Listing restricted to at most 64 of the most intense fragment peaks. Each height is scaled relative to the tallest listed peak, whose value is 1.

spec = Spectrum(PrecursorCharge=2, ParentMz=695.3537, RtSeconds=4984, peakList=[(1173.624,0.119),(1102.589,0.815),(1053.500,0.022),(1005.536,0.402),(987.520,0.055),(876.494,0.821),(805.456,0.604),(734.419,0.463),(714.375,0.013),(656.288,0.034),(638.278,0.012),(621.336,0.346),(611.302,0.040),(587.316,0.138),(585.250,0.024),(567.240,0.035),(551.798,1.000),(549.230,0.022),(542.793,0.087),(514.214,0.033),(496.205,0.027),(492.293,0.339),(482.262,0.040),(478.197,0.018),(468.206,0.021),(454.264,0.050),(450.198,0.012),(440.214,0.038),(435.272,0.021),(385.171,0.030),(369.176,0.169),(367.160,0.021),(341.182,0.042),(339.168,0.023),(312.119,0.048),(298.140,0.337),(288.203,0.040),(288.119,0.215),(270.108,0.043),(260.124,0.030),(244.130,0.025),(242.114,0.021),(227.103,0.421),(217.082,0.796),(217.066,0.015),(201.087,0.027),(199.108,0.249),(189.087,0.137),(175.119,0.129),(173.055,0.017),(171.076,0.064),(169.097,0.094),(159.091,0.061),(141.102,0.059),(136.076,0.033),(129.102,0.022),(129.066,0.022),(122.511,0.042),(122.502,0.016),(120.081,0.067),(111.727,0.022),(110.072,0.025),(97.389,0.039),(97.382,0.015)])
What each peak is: 551.798 -> y10²⁺, 876.494 -> y8, 1102.589 -> y10, 217.082 -> b2, 805.456 -> y7, 734.419 -> y6, 227.103 -> internal PE, 1005.536 -> y9, 621.336 -> y5, 492.293 -> y4, 298.140 -> internal APE, 199.108 -> internal PE-CO, 288.119 -> b3, 369.176 -> internal APEA, 587.316 -> y11²⁺, 189.087 -> a2, 175.119 -> y1, 1173.624 -> y11, 169.097 -> internal AP, 542.793 -> y10-H2O²⁺, 120.081 -> F immonium, 141.102 -> internal AP-CO, 987.520 -> y9-H2O, 270.108 -> b3-H2O, 611.302 -> internal PEAALE, 482.262 -> internal PEAAL, 288.203 -> y2, 567.240 -> b6-H2O, 656.288 -> b7, 514.214 -> b5, 260.124 -> a3, 385.171 -> b4, 201.087 -> internal EA, 496.205 -> b5-H2O, 585.250 -> b6, 367.160 -> b4-H2O, 435.272 -> y3, 638.278 -> b7-H2O
Best match: TDAPEAALEGFLR
Est. probability: 99%
PTMs: none
Precursor mass error: -0.5 ppm
Backbone bonds with an ion: 11 of 12
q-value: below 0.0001
From protein: Glycine--tRNA ligase beta subunit (glyS, A1AZF8)
Species: Paracoccus denitrificans
Precursor neutral mass: 1388.693 Da
Order not shown by the fragments: T1-D2

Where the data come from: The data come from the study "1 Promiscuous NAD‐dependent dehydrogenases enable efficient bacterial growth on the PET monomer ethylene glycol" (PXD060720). Material from Paracoccus denitrificans SD1 was analysed. Experimental condition: material: cells. enzyme=trypsin. How were the spectra acquired? On Orbitrap Exploris 480, using HCD.